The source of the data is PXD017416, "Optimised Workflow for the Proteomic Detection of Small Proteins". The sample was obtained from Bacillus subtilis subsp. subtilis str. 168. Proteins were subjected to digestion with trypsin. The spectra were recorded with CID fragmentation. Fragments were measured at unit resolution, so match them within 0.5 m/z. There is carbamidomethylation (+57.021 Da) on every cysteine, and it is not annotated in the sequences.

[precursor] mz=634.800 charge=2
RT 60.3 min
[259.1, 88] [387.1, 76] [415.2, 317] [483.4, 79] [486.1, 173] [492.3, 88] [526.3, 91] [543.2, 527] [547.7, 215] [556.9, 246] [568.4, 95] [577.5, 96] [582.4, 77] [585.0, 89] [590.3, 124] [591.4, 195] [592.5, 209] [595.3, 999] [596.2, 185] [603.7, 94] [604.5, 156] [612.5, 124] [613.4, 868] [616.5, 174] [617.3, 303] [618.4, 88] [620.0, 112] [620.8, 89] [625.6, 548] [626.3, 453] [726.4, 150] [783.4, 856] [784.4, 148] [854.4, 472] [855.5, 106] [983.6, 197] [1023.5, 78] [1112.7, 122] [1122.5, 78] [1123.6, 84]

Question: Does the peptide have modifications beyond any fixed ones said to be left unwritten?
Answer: Yes, list carbamylation on the N-terminus.

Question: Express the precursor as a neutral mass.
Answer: (m/z − 1.00728) × 2 = 1267.585 Da.

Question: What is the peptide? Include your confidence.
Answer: [+43.0058]-IEEAGMPDHVK
Match probability: 90%

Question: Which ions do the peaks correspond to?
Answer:
  387.1 a3
  415.2 b3
  483.4 y9-H2O++
  486.1 b4
  492.3 y9++
  543.2 b5
  556.9 y10++
  595.3 y5
  596.2 y5 iso1
  625.6 precursor-H2O++
  726.4 y6
  783.4 y7
  784.4 y7 iso1
  854.4 y8
  855.5 y8 iso1
  983.6 y9
  1023.5 b9
  1112.7 y10
  1122.5 b10